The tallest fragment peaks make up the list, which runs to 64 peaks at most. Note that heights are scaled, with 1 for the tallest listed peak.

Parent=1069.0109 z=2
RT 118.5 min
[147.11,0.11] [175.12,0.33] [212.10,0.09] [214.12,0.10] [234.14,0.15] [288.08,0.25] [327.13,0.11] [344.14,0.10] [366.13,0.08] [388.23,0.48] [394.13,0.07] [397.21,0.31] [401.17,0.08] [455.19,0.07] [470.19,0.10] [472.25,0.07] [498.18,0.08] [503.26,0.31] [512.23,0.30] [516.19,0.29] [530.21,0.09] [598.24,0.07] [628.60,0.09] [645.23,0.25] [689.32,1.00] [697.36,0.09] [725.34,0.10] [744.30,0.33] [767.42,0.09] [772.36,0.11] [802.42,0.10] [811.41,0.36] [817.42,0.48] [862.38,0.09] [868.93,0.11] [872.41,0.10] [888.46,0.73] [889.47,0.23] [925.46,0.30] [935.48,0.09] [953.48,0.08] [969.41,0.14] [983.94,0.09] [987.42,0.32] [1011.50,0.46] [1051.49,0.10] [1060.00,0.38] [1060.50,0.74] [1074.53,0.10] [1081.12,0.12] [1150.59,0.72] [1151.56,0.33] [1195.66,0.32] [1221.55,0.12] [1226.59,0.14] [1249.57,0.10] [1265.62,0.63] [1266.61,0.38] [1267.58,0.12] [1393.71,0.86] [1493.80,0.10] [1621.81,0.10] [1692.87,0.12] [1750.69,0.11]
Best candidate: N[Deamidated]GDLDEVKDYVAKGEDVNR
Estimated confidence: secure, 99%
Modifications: deamidation on N1
Elemental formula: C89H141N25O36
Theoretical neutral mass: 2135.9971 Da
Precursor error: +4.7 ppm
Interpreted peaks:
689.32,y6
1393.71,y12
1060.50,p-NH3++
888.46,y8
1150.59,y10
1265.62,y11
388.23,y3
817.42,y7
1011.50,y18++
1060.00,p-H2O++
811.41,y14++
744.30,b7
175.12,y1
987.42,b9
503.26,y4
925.46,y16++
516.19,b5
288.08,b3
645.23,b6
969.41,b9-H2O
868.93,y15++
872.41,b8
1249.57,b11
1621.81,y14
802.42,y14-H2O++
214.12,internal-VN
344.14,internal-DLD
697.36,y12++
401.17,b4
498.18,b5-H2O

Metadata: Organism of origin: Homo sapiens. Conditions of this sample: material: colon mucosa biopsy; clinical group: rheumatoid arthritis, gastrointestinal healthy; method: label-free LC-MS/MS, Q Exactive Plus, positive DDA. The sample was digested using trypsin. Fragmentation by HCD.